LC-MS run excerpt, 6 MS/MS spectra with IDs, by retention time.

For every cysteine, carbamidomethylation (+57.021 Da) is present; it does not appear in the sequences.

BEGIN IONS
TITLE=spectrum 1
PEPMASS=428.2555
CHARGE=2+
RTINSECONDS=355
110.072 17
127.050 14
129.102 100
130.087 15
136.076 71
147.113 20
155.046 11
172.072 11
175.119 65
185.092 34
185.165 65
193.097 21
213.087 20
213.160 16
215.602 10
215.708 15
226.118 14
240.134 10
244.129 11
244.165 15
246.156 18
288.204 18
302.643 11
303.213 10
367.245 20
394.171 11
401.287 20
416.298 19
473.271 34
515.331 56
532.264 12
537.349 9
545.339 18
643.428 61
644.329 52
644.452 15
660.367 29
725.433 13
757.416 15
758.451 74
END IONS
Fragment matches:
175.119  y1 +R
288.204  y2 +I
401.287  y3 +L
515.331  y4 +N
643.428  y5 +K
758.451  y6 +D
213.087  b2 +PD
185.092  a2
Peptide candidates:
  PDKNLIR: 99%
Modified residues: none; Molecular formula: C37H66N12O11; Error: -1.1 ppm; Explained intensity: 33%; Source protein: Sedoheptulose-1,7-bisphosphatase, chloroplastic (LOC100828873, I1HTG2); Position in protein: 86-92; Neutral mass: 854.496 Da

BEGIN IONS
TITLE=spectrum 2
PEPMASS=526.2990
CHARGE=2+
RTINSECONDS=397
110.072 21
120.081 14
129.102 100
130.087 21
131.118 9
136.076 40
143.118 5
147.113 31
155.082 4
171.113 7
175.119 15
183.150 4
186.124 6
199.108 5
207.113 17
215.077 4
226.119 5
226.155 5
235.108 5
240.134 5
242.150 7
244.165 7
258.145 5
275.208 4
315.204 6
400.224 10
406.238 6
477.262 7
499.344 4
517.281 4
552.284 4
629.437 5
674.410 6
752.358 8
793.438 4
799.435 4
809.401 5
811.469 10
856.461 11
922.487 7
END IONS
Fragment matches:
147.113  y1 +K
809.401  y7
922.487  y8 +L
129.102  y1-H2O
130.087  y1-NH3
258.145  y5-H2O++
517.281  parent-NH3++
120.081  F immonium
Peptide candidates:
  KLFEEGTVK at M+1: 85%
Modified residues: none; Molecular formula: C48H79N11O15; Explained intensity: 42%; Source protein: NADP-dependent oxidoreductase domain-containing protein (LOC100821904, I1HTD1); Position in protein: 61-69; Neutral mass: 1050.583 Da (M+1 peak)

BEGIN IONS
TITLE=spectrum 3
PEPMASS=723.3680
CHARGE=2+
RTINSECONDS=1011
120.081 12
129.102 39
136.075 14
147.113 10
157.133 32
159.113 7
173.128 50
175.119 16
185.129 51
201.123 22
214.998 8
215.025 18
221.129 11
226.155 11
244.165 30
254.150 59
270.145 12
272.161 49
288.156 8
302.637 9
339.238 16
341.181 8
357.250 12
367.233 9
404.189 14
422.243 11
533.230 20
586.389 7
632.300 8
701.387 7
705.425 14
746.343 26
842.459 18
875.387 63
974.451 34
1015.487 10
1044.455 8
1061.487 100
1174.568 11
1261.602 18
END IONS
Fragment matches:
175.119  y1 +R
404.189  y3 +S(+27.99)N
533.230  y4 +E
632.300  y5 +V
746.343  y6 +N
875.387  y7 +E
974.451  y8 +V
1061.487  y9 +S
1174.568  y10 +I
1261.602  y11 +S
185.129  b2 +LA
272.161  b3 +S
1044.455  y9-NH3
254.150  b3-H2O
367.233  b4-H2O
157.133  a2
244.165  a3
173.128  int(SI-CO)
201.123  int(SI)
270.145  int(SIS-H2O)
288.156  int(SIS)
Peptide candidates:
  LASISVENVES(+27.99)NR: 90%
Modified residues: formylation on S11; Molecular formula: C59H100N18O24; Error: +3.9 ppm; Explained intensity: 73%; Source protein: Fructose-bisphosphate aldolase (LOC100832935, I1GXE4); Position in protein: 40-52; Neutral mass: 1444.721 Da

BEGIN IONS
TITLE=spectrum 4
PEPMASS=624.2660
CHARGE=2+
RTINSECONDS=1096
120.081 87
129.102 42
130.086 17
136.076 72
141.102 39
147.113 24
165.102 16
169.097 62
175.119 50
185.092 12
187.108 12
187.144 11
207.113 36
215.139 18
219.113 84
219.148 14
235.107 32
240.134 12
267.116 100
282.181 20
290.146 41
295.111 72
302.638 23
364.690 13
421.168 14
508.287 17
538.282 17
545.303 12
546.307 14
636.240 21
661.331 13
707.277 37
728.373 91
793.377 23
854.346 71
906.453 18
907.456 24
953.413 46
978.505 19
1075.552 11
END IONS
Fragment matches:
175.119  y1 +R
290.146  y2 +S(+27.99)
636.240  y5 +CAD
707.277  y6 +A
854.346  y7 +F
953.413  y8 +V
295.111  b2 +YM
267.116  a2
219.113  int(FA)
120.081  F immonium
136.076  Y immonium
Peptide candidates:
  YMVFACADS(+27.99)R: 90%
Modified residues: formylation on S9; Molecular formula: C53H78N14O17S2; Error: +5.1 ppm; Explained intensity: 50%; Source protein: Carbonic anhydrase (LOC100834303, A0A0Q3GCH7); Position in protein: 112-121; Neutral mass: 1246.517 Da

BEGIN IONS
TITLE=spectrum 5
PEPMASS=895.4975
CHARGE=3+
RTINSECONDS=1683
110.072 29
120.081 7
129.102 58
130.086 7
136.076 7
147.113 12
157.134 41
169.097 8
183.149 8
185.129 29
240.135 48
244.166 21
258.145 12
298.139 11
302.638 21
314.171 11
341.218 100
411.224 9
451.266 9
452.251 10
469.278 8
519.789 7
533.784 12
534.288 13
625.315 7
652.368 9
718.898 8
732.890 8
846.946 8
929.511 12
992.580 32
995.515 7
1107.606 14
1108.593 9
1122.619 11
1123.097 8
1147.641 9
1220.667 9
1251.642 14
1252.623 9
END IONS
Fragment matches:
147.113  y1 +K
244.166  y2 +P
341.218  y3 +P
469.278  y4 +Q
992.580  y9
1107.606  y10 +D
1220.667  y11 +L
185.129  b2 +AI
314.171  b3 +E
929.511  b8
533.784  b9++ +H
732.890  b13++
846.946  b15++ +LD
995.515  b18++ +PAE
1108.593  b20++ +LI
129.102  y1-H2O
130.086  y1-NH3
451.266  y4-H2O
452.251  y4-NH3
1147.641  b10-H2O
157.134  a2
169.097  int(PA)
240.135  int(EK-H2O)
258.145  int(EK)
298.139  int(PAE)
411.224  int(PAEL)
652.368  int(PAELIQ)
110.072  H immonium
136.076  Y immonium
534.288  b9++ isotope
Peptide candidates:
  AIEKPIYNHVT(+27.99)GLLDPAELIQPPK: 85%
Modified residues: formylation on T11; Molecular formula: C124H198N30O36; Error: +4.5 ppm; Explained intensity: 85%; Source protein: Phosphoribulokinase (LOC100837995, I1ICV8); Position in protein: 150-173; Neutral mass: 2683.471 Da

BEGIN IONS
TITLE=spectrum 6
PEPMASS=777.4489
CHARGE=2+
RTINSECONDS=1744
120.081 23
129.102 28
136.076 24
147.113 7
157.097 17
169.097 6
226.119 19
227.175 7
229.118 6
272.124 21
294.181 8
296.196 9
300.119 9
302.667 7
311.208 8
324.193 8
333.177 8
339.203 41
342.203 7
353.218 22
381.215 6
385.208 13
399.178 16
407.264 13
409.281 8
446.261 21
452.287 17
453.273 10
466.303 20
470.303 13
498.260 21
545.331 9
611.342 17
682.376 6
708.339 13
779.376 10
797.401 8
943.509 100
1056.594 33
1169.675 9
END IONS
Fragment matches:
147.113  y1 +K
333.177  y3 +AD
446.261  y4 +I
545.331  y5 +V
943.509  y9
1056.594  y10 +L
1169.675  y11 +L
157.097  b2 +GV
272.124  b3 +S(+27.99)
385.208  b4 +L
129.102  a2
227.175  int(LL)
229.118  int(S(+27.99)L)
300.119  int(PSD)
324.193  int(S(+27.99)LL-H2O)
342.203  int(S(+27.99)LL)
611.342  int(PSDVVI)
Peptide candidates:
  GVS(+27.99)LLLPSDVVIADK: 85%
Modified residues: formylation on S3; Molecular formula: C70H120N16O23; Error: +7.7 ppm; Explained intensity: 50%; Source protein: Phosphoglycerate kinase (LOC100831948, I1HI25); Position in protein: 335-349; Neutral mass: 1552.883 Da

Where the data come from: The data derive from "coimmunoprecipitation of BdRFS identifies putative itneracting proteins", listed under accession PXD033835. Origin (species): Brachypodium distachyon. Sample details: material: leaf; health: healthy; extract: co-immunoprecipitation eluate, in-gel trypsin digest. The proteins were cleaved with trypsin. Fragmentation was carried out by HCD, with Q Exactive HF as the instrument.